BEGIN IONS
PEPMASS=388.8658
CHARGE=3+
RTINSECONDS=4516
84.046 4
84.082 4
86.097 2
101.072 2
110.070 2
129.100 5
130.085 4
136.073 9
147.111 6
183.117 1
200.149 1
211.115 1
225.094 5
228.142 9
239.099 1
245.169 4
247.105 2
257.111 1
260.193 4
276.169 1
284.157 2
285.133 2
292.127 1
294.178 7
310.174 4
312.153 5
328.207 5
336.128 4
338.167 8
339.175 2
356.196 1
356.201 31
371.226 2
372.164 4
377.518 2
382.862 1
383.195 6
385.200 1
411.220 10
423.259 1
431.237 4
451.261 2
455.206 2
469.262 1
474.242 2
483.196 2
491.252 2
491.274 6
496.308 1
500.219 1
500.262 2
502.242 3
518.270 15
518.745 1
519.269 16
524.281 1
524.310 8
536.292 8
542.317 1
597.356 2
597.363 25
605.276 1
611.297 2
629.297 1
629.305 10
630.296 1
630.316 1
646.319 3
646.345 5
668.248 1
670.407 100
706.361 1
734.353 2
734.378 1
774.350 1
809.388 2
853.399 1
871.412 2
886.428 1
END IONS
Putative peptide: RAQYQSHFK
Assignment confidence: 0.99
Also possible: none in contention
Molecular formula: C52H77N17O14
Calculated mass: 1163.5836 Da
Share of listed intensity explained: 39%
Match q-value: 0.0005
Observed mass: 1163.576 Da
Residues the ladder does not order: R1-A2
Identified fragments: imm H = 110.070 | y1-H2O = 129.100 | y1-NH3 = 130.085 | imm Y = 136.073 | y1 = 147.111 | a2 = 200.149 | b2-NH3 = 211.115 | b2 = 228.142 | y2-H2O = 276.169 | y2 = 294.178 | a3 = 328.207 | b3-NH3 = 339.175 | b3 = 356.201 | internal SHF = 372.164 | precursor-H2O^3 = 382.862 | precursor-NH3^3 = 383.195 | y3 = 431.237 | internal QSHF = 500.219 | y4-H2O = 500.262 | b4-NH3 = 502.242 | y4 = 518.270 | b4 = 519.269 | y5-NH3 = 629.297 | b5-H2O = 629.305 | b5-NH3 = 630.296 | y5 = 646.319 | a6 = 706.361 | b6 = 734.353 | y6 = 809.388 | b7-H2O = 853.399 | b7 = 871.412

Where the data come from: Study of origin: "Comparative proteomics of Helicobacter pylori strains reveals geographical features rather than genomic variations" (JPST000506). The study profiles the whole proteomes of 7 Helicobacter pylori strains by LC-MS/MS. It searches the data against a non-redundant tryptic peptide database built from 52 sequenced H. pylori genomes, so that strains without a sequenced genome can also be analysed. Strains are clustered by proteome profile and compared with genome-based clustering, and phosphorylation sites are identified. Sample conditions: organism: Helicobacter pylori. Digestion of the proteins employed trypsin.